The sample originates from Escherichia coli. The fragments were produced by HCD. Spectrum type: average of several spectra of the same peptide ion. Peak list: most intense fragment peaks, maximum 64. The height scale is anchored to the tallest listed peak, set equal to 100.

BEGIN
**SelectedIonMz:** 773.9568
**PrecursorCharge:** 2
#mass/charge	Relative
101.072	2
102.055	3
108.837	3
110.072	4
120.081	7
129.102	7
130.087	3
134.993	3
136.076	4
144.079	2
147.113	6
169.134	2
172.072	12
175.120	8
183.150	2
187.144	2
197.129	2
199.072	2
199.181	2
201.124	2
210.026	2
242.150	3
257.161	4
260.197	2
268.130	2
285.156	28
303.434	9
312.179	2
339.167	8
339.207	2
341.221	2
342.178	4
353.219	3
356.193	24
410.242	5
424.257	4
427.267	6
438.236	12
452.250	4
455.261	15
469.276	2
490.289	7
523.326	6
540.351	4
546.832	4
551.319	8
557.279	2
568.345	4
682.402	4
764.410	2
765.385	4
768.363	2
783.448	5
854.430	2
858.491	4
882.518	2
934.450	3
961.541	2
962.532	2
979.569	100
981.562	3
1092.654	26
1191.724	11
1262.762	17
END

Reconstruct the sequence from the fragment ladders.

Precursor m/z 773.9568 at 2+ works out to 1545.899 Da neutral mass.

Beginning at water plus a proton (19.018), read the y ions from the C-terminus:
y1 175.120: +156.102 = R
y2 312.179: +137.059 = H
y 682.402: +370.223 = a gap (residues unknown)
y 783.448: +101.046 = T
y 882.518: +99.070 = V
y 979.569: +97.051 = P
y 1092.654: +113.085 = L/I
y 1191.724: +99.070 = V
y 1262.762: +71.038 = A
From the final y ion to the full peptide (MH+): 284.14 = perhaps F + H, or Q + R (order unknown)

From a start of one proton (1.007), the b ions read from the N-terminal end:
b2 172.072: +171.065 = perhaps G + N (order unknown)
b3 285.156: +113.084 = L/I
b4 356.193: +71.037 = A
b5 455.261: +99.068 = V
b6 568.345: +113.084 = L/I

Sequence with mass gaps: [gap 171.065]LAVLPVT[gap 370.223]HR. L stands for leucine or isoleucine, which have the same mass.

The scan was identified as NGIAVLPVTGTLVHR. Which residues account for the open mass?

Gap 171.065 -> NG (171.064)
Gap 370.223 -> GTLV (370.222)
Calculated mass 1545.899 Da; observed 1545.899 Da.

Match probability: 99%
Peak annotations: 110.072 immonium H, 144.079 a_2, 169.134 internal PV-CO, 172.072 b_2, 175.120 y_1, 197.129 internal PV, 201.124 internal VT, 242.150 internal GIA, 257.161 a_3, 268.130 b_3-NH3, 285.156 b_3, 312.179 y_2, 339.167 b_4-NH3, 341.221 internal GIAV, 356.193 b_4, 427.267 a_5, 438.236 b_5-NH3, 455.261 b_5, 490.289 y_9 2+, 540.351 a_6, 546.832 y_10 2+, 551.319 b_6-NH3, 568.345 b_6, 682.402 y_6, 783.448 y_7, 882.518 y_8, 979.569 y_9, 1092.654 y_10, 1191.724 y_11, 1262.762 y_12